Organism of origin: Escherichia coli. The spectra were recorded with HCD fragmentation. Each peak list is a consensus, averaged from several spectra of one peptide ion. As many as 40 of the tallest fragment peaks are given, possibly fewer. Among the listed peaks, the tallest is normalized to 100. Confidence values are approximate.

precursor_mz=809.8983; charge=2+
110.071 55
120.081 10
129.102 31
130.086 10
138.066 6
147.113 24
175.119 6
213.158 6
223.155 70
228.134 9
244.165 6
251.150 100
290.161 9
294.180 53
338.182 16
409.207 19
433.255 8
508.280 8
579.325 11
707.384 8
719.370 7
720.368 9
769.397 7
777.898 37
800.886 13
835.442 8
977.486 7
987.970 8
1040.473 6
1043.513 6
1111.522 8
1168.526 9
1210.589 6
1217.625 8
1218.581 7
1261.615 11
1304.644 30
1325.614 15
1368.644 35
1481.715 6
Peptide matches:
1) HLSIQQQM[+15.9949]EVDFK [0.99]
Modifications: oxidation on M8
Formula: C70H111N19O23S
Calculated mass: 1617.7821 Da
Matched intensity: 87%
Bond coverage: 11 of 12
Peak labels: 251.150 is b2, 223.155 is a2, 110.071 is imm. H, 294.180 is y2, 777.898 is prec-CH4SO 2+, 1368.644 is y11, 129.102 is y1-H2O, 1304.644 is y11-CH4SO, 147.113 is y1, 409.207 is y3, 338.182 is b3, 1325.614 is b11, 800.886 is prec-H2O 2+, 1261.615 is b11-CH4SO, 579.325 is b5, 130.086 is y1-NH3, 120.081 is imm. F, 1168.526 is y9, 433.255 is b4-H2O, 1217.625 is y10-CH4SO, 508.280 is y4, 707.384 is b6, 835.442 is b7, 1111.522 is b9, 1040.473 is y8, 1210.589 is b10, 1481.715 is y12